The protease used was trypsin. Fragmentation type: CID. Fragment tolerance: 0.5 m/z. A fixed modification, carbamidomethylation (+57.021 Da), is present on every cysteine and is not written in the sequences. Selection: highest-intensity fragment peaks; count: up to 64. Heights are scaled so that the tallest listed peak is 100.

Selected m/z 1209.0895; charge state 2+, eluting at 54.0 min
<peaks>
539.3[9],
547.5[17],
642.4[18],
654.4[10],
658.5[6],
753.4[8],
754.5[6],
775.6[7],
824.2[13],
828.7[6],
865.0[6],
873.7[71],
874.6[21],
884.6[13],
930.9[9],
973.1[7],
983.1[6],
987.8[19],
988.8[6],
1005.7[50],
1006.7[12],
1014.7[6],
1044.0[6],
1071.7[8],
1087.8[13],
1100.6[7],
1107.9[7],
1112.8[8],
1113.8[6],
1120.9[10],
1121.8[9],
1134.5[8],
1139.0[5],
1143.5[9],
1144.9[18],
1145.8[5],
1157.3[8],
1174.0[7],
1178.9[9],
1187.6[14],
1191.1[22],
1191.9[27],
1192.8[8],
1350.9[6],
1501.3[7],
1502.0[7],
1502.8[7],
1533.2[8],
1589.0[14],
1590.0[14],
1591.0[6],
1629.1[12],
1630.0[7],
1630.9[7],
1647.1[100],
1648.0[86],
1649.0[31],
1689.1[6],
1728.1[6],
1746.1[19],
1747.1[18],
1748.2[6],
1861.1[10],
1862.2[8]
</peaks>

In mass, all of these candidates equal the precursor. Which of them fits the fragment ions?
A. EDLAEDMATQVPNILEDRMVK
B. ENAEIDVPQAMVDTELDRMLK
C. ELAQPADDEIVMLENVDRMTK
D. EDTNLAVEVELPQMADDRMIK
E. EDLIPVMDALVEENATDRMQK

Final answer: B, ENAEIDVPQAMVDTELDRMLK. Ion matches (b and y): 2 for A, 14 for B, 4 for C, 4 for D and 3 for E.

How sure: 99%
Marked peaks: 539.3: b5-H2O+ | 547.5: y4+ | 654.4: b6-H2O+ | 753.4: b7-H2O+ | 775.6: y6+ | 824.2: y14++ | 873.7: y15++ | 987.8: y17++ or y8-H2O+ | 1005.7: y8+ | 1006.7: y8+ isotope | 1087.8: y19++ | 1120.9: y9+ | 1144.9: y20++ | 1350.9: y11+ | 1629.1: y14-H2O+ | 1647.1: y14+ | 1648.0: y14+ isotope | 1746.1: y15+ | 1747.1: y15+ isotope | 1861.1: y16+ | 1862.2: y16+ isotope